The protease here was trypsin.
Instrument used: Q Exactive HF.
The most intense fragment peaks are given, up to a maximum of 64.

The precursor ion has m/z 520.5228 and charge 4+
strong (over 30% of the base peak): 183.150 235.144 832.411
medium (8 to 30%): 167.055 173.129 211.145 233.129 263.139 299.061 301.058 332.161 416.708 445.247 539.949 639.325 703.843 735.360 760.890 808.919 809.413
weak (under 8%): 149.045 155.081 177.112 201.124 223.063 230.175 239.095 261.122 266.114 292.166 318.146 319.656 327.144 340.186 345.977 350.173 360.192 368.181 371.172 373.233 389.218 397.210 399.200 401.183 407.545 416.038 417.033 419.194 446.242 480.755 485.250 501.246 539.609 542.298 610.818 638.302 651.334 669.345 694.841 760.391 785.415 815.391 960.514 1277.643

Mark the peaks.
[(501.25, "y3 +YRY"), (638.30, "y4 +H"), (319.66, "y4^2+"), (735.36, "y5 +P"), (368.18, "y5^2+"), (832.41, "y6 +P"), (416.71, "y6^2+"), (960.51, "y7 +K"), (480.76, "y7^2+"), (610.82, "y9^2+ +PY"), (407.55, "y9^3+"), (1277.64, "y10 +G"), (639.33, "y10^2+"), (703.84, "y11^2+ +E"), (760.39, "y12^2+ +I"), (808.92, "y13^2+ +P"), (539.61, "y13^3+"), (263.14, "b2 +YV"), (350.17, "b3 +S"), (815.39, "y6-17"), (694.84, "y11-18^2+"), (332.16, "b3-18"), (445.25, "b4-18"), (542.30, "b5-18"), (235.14, "a2"), (155.08, "internal GP"), (173.13, "internal SI-28"), (183.15, "internal IP-28"), (201.12, "internal SI"), (211.15, "internal IP"), (233.13, "internal PY-28"), (261.12, "internal PY"), (292.17, "internal YK"), (318.15, "internal GPY"), (340.19, "internal PIE"), (389.22, "internal PYK"), (397.21, "internal PIEG"), (446.24, "internal GPYK"), (651.33, "internal PPHYR"), (539.95, "y13^3+ isotope"), (760.89, "y12^2+ isotope")]

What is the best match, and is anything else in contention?
YVSIPIEGPYKPPHYRY (99%)

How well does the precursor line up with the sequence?
We calculate m/z 520.5229, so the error is -0.2 ppm.

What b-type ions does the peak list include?
b2 and b3.